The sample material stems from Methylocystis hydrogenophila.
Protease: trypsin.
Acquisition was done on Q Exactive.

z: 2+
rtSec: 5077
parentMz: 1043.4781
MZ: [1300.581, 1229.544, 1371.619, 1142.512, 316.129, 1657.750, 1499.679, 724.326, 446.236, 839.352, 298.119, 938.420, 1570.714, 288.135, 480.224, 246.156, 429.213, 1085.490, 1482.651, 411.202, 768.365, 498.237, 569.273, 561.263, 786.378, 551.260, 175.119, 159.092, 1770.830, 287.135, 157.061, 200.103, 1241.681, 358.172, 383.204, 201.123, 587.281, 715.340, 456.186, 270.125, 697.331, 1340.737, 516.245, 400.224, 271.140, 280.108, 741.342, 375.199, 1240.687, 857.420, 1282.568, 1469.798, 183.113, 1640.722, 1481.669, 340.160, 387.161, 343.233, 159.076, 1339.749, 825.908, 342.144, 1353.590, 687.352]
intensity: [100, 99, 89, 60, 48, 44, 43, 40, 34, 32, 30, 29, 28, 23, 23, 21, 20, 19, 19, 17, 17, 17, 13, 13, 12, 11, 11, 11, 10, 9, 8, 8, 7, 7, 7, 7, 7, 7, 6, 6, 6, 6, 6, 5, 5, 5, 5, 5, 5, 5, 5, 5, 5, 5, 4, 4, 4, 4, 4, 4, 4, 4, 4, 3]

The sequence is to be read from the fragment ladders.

The 2+ precursor ion, m/z 1043.4781, has neutral mass 2084.942 Da.

y ladder, starting at 19.018 for water plus a proton, read from the C-terminus:
y1 175.119: +156.101 = R
y2 246.156: +71.037 = A
y3 375.199: +129.043 = E
y4 446.236: +71.037 = A
y5 561.263: +115.027 = D
y6 724.326: +163.063 = Y
y7 839.352: +115.026 = D
y8 938.420: +99.068 = V
y9 1085.490: +147.070 = F
y10 1142.512: +57.022 = G
y11 1229.544: +87.032 = S
y12 1300.581: +71.037 = A
y13 1371.619: +71.038 = A
y14 1499.679: +128.060 = Q
y15 1570.714: +71.035 = A
y16 1657.750: +87.036 = S
y17 1770.830: +113.080 = L/I
Intact peptide (MH+) less the final y ion: 315.12 = possibly E + W (order not shown)

b-ion series, N-terminus onward, starting at 1.007 (a proton):
b2 316.129: +315.122 = possibly E + W (order not shown)
b3 429.213: +113.084 = L/I
b4 516.245: +87.032 = S
b5 587.281: +71.036 = A
b6 715.340: +128.059 = Q
b7 786.378: +71.038 = A
b8 857.420: +71.042 = A
b? 1640.722: +783.302 = an unread stretch

Together the steps give <gap 315.122>LSAQAASGFVDYDAEAR, with each open stretch written as its mass. Mass does not tell L from I, so L stands for either.

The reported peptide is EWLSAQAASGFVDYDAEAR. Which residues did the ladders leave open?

EW accounts for the 315.122 gap (calc. 315.122).
The peptide's calculated mass is 2084.944 Da.

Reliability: near certain
What each peak is: int SA = 159.076, imm. W = 159.092, y1 = 175.119, int LS-H2O = 183.113, int AQ = 200.103, int LS = 201.123, y2 = 246.156, int AQA = 271.140, int SAQ = 287.135, a2 = 288.135, b2-H2O = 298.119, b2 = 316.129, y3-NH3 = 358.172, y3 = 375.199, b3-H2O = 411.202, b3 = 429.213, y4 = 446.236, b4-H2O = 498.237, b4 = 516.245, y5 = 561.263, b5-H2O = 569.273, b5 = 587.281, b6-H2O = 697.331, b6 = 715.340, y6 = 724.326, y14-H2O++ = 741.342, b7-H2O = 768.365, b7 = 786.378, y7 = 839.352, b8 = 857.420, y8 = 938.420, y9 = 1085.490, y10 = 1142.512, y11 = 1229.544, y12-H2O = 1282.568, y12 = 1300.581, y13 = 1371.619, y14-H2O = 1481.669, y14-NH3 = 1482.651, y14 = 1499.679, y15 = 1570.714, b15 = 1640.722, y16 = 1657.750, y17 = 1770.830